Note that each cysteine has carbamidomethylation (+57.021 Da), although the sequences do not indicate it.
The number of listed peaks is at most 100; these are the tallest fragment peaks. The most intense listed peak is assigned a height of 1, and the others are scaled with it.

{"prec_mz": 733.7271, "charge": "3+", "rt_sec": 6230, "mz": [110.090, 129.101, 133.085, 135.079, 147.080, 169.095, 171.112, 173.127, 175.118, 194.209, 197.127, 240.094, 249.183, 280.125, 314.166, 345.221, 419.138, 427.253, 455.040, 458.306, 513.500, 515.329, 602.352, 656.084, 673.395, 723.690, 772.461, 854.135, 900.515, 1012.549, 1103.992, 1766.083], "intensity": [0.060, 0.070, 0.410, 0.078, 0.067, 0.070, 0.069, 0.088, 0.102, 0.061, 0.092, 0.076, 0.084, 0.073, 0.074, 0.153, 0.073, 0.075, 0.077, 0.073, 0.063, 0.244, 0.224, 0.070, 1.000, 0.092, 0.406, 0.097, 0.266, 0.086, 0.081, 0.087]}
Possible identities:
1. GTGLEGMVLAELQQVASGLGIR	probable, 90%
Chemical formula: C94H163N27O31S; Theoretical neutral mass: 2198.1729 Da; Precursor error: -6.1 ppm; Intensity explained: 60%; Bonds covered: 8 of 21; Species: Streptomyces coelicolor; Observed mass: 2198.159 Da
Peak assignments: 171.112 = internal GL | 175.118 = y1+ | 314.166 = internal LAE | 345.221 = y3+ | 427.253 = internal LAEL | 458.306 = y4+ | 515.329 = y5+ | 602.352 = y6+ | 673.395 = y7+ | 772.461 = y8+ | 900.515 = y9+ | 1012.549 = y20-NH3++

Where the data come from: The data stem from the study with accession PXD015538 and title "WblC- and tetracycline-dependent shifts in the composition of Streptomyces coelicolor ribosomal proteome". The sample is from Streptomyces coelicolor A3(2). Conditions of this sample: strain: A3(2); material: 70S ribosome fraction; genotype: wild type; treatment: untreated. Digestion enzyme: trypsin. The instrument was Q Exactive, and the fragmentation method was HCD.